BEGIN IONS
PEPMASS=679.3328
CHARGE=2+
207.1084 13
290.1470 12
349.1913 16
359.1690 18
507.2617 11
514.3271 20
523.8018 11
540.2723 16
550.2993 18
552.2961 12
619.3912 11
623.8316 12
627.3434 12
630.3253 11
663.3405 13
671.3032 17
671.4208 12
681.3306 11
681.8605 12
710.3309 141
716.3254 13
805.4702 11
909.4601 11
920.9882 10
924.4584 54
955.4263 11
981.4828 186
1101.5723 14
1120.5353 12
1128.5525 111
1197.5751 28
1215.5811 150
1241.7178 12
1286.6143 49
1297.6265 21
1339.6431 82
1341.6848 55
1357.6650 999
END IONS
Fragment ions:
290.1470: y(2)+
550.2993: y(4)+
710.3309: y(5)+
924.4584: y(6)+
981.4828: y(7)+
1128.5525: y(8)+
1215.5811: y(9)+
1286.6143: y(10)+
955.4263: b(8)+
1197.5751: y(9)-H2O+
359.1690: b(4)-H2O+
630.3253: b(6)-H2O+
1357.6650: precursor+
Interpretation: AASFGK[+86.0368]C[+57.0215]FLDR
P(correct): 0.90
Modifications: hydroxyisobutyrylation on K6 and carbamidomethylation on C7
Molecular formula: C60H92N16O18S
Share of listed intensity explained: 80%
Protein: Vacuolar protein sorting-associated protein 16 homolog (Vps16, Q920Q4)
Protein positions: 402-412
Organism: Mus musculus
Neutral mass: 1356.651 Da
Order not shown by the fragments: D10-R11

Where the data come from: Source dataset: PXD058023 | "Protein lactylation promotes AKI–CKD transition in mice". Sample: Mus musculus. Digestion of the proteins employed trypsin. The instrument in this experiment was timsTOF Pro. Processing: isotope clusters collapsed and converted to charge 1; other peaks left as measured.